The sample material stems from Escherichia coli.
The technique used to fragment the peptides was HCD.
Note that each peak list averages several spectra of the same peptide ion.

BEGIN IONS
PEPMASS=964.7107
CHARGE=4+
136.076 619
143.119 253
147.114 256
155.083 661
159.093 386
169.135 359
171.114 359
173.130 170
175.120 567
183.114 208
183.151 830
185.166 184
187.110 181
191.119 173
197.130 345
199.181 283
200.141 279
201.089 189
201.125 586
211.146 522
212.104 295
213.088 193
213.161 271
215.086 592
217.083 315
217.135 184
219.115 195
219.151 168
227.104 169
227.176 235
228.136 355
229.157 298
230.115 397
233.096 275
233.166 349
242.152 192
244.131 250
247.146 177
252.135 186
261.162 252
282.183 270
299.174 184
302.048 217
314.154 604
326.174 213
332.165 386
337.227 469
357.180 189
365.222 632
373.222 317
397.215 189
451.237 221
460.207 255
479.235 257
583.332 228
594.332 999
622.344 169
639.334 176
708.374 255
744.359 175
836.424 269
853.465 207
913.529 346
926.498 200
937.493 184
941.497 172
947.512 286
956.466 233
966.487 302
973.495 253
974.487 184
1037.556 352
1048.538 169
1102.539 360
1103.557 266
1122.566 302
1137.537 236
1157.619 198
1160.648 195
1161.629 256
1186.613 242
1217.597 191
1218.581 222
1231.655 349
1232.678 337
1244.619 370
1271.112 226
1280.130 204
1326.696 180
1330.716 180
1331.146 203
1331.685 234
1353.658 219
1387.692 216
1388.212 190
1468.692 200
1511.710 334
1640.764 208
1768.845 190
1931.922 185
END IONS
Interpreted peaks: 136.076 is Y immonium | 175.120 is y1 | 187.110 is y3++ | 215.086 is b2-H2O | 233.096 is b2 | 314.154 is b3-H2O | 332.165 is b3 | 373.222 is y3 | 451.237 is a4 | 479.235 is b4 | 708.374 is y6 | 836.424 is y7 | 956.466 is y8-NH3 | 973.495 is y8 | 974.487 is y8 13C | 1102.539 is y9 | 1103.557 is y9 13C | 1137.537 is y18++ | 1244.619 is y20++ | 1271.112 is y21-H2O++ | 1280.130 is y21++ | 1353.658 is y22++ | 1511.710 is y12
ID: MTVFITDLNDFATIN[+0.9840]EVYKQFFDEHQATYPTR
Reliability: fair, 80%
Competing matches: MTVFITDLNDFATINEVYKQ[+0.9840]FFDEHQATYPTR [speculative, 10%]
Same sequence; the site is what is uncertain.
From protein: Putative reactive intermediate deaminase TdcF (tdcF, P0AGL2)
Organism: Escherichia coli